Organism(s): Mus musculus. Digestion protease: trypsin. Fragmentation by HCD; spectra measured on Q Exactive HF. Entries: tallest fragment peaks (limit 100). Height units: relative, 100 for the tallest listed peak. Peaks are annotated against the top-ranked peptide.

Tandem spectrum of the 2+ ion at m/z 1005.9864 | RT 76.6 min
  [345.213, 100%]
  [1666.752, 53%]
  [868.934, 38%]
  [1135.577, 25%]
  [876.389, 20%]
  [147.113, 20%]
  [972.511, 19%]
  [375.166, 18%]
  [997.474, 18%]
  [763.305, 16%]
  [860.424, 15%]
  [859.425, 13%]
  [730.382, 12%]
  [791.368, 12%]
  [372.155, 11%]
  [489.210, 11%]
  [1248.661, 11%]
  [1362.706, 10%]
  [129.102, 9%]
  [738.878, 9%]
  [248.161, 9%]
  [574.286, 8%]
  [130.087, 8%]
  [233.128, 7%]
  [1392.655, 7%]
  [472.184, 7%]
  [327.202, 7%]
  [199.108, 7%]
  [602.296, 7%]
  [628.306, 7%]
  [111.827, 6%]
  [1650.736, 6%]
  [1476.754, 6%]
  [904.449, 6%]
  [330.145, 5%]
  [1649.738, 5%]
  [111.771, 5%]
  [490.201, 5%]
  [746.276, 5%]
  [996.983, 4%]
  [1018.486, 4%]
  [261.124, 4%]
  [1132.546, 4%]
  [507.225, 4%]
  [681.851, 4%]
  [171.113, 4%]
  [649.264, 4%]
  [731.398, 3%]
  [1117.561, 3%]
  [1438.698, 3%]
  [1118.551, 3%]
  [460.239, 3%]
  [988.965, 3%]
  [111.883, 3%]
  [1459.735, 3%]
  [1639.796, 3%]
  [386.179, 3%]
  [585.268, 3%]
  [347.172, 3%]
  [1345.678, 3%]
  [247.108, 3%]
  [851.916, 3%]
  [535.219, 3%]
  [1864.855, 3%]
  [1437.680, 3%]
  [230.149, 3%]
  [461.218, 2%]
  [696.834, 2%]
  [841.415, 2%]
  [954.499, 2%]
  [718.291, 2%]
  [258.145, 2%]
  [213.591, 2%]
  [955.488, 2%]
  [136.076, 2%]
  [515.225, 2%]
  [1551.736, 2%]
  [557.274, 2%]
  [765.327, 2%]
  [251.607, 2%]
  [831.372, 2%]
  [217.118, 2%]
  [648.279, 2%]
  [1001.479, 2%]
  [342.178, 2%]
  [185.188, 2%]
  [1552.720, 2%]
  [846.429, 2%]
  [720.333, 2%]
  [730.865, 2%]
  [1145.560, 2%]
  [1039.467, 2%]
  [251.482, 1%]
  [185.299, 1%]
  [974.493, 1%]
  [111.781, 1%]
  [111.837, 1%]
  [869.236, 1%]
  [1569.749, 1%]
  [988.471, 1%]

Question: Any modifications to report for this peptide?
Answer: Yes. To be listed: cyclisation to pyroglutamate on the N-terminus.

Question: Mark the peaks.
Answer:
129.102: y1-H2O
130.087: y1-NH3
136.076: Imm-Y
147.113: y1
171.113: internal PT-CO
199.108: internal PT
230.149: y2-H2O
233.128: internal YP-CO
247.108: a2
248.161: y2
261.124: internal YP
327.202: y3-H2O
342.178: internal NNL
345.213: y3
372.155: b3
375.166: internal PYN
386.179: internal RGGD
460.239: y4
489.210: internal PYNN
507.225: a4
535.219: b4
574.286: y6
602.296: internal PYNNL
649.264: b5
681.851: y12^2
730.382: y7
738.878: y13^2
746.276: b6-NH3
763.305: b6
841.415: y8-H2O
859.425: y8
860.424: y15-NH3^2
868.934: y15^2
876.389: b7
954.499: y9-H2O
955.488: y9-NH3
972.511: y9
996.983: p-H2O^2
997.474: p-NH3^2
1117.561: y10-H2O
1118.551: y10-NH3
1135.577: y10
1248.661: y11
1345.678: y12-NH3
1362.706: y12
1437.680: b11
1476.754: y13
1551.736: b13
1639.796: y14
1649.738: b14-NH3
1650.736: b14-NH3 iso1
1666.752: b14
1864.855: b16

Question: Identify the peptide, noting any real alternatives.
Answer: [-17.0265]-QYPYNNLYLERGGDPTK
Confidence: almost certain, 99%
Other possibilities: none

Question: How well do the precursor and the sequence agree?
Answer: The mass error is +4.9 ppm, as the calculated m/z is 1005.9814.

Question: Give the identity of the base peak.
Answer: Peak at m/z 345.213, assigned y3: the last 3 residues (PTK), charge 1+.

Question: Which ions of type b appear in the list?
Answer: b3, b4, b5, b6, b7, b11, b13, b14 and b16.